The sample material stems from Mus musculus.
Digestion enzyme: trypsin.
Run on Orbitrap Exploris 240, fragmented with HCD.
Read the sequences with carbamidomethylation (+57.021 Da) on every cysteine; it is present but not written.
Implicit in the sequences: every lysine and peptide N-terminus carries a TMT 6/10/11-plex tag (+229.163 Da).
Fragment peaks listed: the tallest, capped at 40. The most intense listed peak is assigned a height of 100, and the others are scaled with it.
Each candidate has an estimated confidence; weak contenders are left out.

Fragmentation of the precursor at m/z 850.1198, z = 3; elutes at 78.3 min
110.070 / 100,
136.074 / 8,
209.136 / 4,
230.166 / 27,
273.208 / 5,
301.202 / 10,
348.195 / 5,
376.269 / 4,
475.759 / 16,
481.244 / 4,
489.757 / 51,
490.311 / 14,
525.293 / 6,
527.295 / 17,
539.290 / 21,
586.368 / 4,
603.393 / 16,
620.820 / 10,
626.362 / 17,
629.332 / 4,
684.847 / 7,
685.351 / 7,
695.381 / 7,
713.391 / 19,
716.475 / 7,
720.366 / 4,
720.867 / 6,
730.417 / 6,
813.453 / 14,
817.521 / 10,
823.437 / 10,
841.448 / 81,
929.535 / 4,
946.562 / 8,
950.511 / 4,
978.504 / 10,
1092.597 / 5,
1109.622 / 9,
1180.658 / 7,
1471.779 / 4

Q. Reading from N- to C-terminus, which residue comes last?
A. Asparagine, i.e. N.

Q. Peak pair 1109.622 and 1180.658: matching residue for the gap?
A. They sit 71.036 apart, and that matches alanine (A) (residue mass 71.037).

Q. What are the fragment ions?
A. y2 +KN (490.311), y3 +L (603.393), y4 +I (716.475), y5 +T (817.521), y6 +E (946.562), y7 +Y (1109.622), y8 +A (1180.658), y10 +YQ (1471.779), b1 +A (301.202), b3 +PE (527.295), b4 +V (626.362), b5 +S (713.391), b6 +Q (841.448), b7 +H (978.504), b7^2+ (489.757), b8^2+ +V (539.290), b9^2+ +Y (620.820), b10^2+ +Q (684.847), b11^2+ +A (720.366), y3-NH3 (586.368), y6-NH3 (929.535), y7-NH3 (1092.597), b5-H2O (695.381), b6-H2O (823.437), b7-NH3^2+ (481.244), a1 (273.208), a6 (813.453), a7 (950.511), imm H (110.070), imm Y (136.074), tag ion (230.166), b10^2+ iso1 (685.351), b11^2+ iso1 (720.867)

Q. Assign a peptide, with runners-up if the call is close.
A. APEVSQHVYQAYETILKN - almost certain